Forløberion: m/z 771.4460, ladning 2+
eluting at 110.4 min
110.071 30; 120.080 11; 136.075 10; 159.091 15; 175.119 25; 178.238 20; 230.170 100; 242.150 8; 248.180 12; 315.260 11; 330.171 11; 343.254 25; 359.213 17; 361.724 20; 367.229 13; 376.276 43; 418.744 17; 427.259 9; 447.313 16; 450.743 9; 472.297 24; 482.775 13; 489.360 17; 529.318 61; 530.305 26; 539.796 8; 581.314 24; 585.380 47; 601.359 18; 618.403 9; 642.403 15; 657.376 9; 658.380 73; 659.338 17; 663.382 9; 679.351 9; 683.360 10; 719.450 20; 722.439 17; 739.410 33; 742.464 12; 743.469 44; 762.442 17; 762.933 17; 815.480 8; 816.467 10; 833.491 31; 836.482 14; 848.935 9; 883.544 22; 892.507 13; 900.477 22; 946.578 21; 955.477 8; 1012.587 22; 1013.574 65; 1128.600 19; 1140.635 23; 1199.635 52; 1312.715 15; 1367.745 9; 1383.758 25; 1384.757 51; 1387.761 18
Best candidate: (tmt)-LADIQIEQLNR 0.99
Elemental formula: C64[13C]4H117N18[15N]O21 | Calculated mass: 1540.8776 Da | Precursor error: -0.1 ppm | Matched intensity: 37% | Bond coverage: 8 of 10 | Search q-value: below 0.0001 | Source protein: Prefoldin subunit 1 (PFDN1, A0ABI7ZXC6) | Location: 29-39 | Organism: Felis catus
Fragment ions: 175.119 y1; 230.170 intact tag; 315.260 a1; 343.254 b1; 450.743 y7++; 529.318 b3; 530.305 y4; 642.403 b4; 659.338 y5; 762.442 prec-H2O++; 762.933 prec-NH3++; 883.544 b6; 1012.587 b7; 1013.574 y8; 1128.600 y9; 1140.635 b8; 1199.635 y10

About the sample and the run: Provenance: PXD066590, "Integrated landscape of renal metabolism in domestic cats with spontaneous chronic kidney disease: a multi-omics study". The analysed material came from Felis catus. Recorded for this sample: material: kidney medulla. The proteins had been digested by trypsin. Instrument = Orbitrap Fusion Lumos.